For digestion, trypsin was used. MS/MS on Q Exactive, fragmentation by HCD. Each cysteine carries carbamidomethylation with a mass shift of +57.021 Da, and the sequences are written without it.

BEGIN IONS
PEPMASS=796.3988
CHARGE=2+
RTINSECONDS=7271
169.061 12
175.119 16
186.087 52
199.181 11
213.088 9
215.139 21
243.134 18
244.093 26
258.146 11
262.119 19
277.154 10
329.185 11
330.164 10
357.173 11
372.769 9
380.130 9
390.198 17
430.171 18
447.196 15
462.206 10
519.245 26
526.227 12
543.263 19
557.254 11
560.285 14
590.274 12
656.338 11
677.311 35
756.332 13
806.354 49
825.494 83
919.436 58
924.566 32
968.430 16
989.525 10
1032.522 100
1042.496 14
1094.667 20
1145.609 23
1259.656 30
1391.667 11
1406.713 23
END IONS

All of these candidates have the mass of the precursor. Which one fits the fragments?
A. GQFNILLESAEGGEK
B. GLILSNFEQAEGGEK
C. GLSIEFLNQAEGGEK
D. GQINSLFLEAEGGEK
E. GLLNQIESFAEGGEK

It is A, GQFNILLESAEGGEK. How many b and y ions does each candidate match? 13 for A, 3 for B, 4 for C, 5 for D and 3 for E.

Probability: 0.99
Matched peaks: 169.061 (b2-NH3+), 186.087 (b2+), 215.139 (internal LE-CO), 243.134 (internal LE), 244.093 (internal EGG), 258.146 (y2-H2O+), 262.119 (internal FN), 330.164 (internal LES), 390.198 (y4+), 430.171 (b4-NH3+), 447.196 (b4+), 519.245 (y5+), 543.263 (b5-NH3+), 560.285 (b5+), 590.274 (y6+), 656.338 (b6-NH3+), 677.311 (y7+), 806.354 (y8+), 919.436 (y9+), 1032.522 (y10+), 1145.609 (y11+), 1259.656 (y12+), 1406.713 (y13+)